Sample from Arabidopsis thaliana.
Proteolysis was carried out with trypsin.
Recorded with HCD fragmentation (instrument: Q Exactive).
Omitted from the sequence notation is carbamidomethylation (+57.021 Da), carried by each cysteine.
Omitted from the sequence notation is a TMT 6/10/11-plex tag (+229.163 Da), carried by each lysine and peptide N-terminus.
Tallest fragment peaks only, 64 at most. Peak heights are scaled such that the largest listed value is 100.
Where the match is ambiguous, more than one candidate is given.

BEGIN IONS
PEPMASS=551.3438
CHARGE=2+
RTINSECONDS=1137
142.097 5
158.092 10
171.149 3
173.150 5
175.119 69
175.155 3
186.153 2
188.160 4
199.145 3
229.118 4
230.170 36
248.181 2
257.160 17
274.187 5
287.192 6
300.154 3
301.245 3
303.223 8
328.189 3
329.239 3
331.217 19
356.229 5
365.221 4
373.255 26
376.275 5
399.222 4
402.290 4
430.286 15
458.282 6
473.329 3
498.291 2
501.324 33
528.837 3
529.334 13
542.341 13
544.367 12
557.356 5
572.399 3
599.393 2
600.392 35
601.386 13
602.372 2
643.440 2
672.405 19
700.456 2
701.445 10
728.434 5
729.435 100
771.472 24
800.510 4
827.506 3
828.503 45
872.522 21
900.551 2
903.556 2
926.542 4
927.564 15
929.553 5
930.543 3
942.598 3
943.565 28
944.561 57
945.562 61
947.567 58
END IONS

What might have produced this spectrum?
TVAVEVVR
Confidence in the match: firm

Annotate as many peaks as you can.
y1+ +R (175.119), y2+ +V (274.187), y3+ +V (373.255), y6+ +AVE (672.405), y7+ +V (771.472), b1+ +T (331.217), b2+ +V (430.286), b3+ +A (501.324), b4+ +V (600.392), b5+ +E (729.435), b6+ +V (828.503), b7+ +V (927.564), y1-NH3+ (158.092), y2-NH3+ (257.160), y3-NH3+ (356.229), y6-NH3++ (328.189), a1+ (303.223), a2+ (402.290), a3+ (473.329), a4+ (572.399), a6+ (800.510), p-H2O++ (542.341), int VV-CO (171.149), int VV (199.145), int VE (229.118), int AVE (300.154), int VAVE (399.222), whole tag (230.170)

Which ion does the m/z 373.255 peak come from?
The identity of the m/z 373.255 peak is y3+: the last 3 residues (VVR), charge 1+.

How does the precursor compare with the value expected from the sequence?
Calculated m/z: 551.3451; error: -2.4 ppm.

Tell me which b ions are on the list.
b1, b2, b3, b4, b5, b6 and b7.

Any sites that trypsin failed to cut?
No.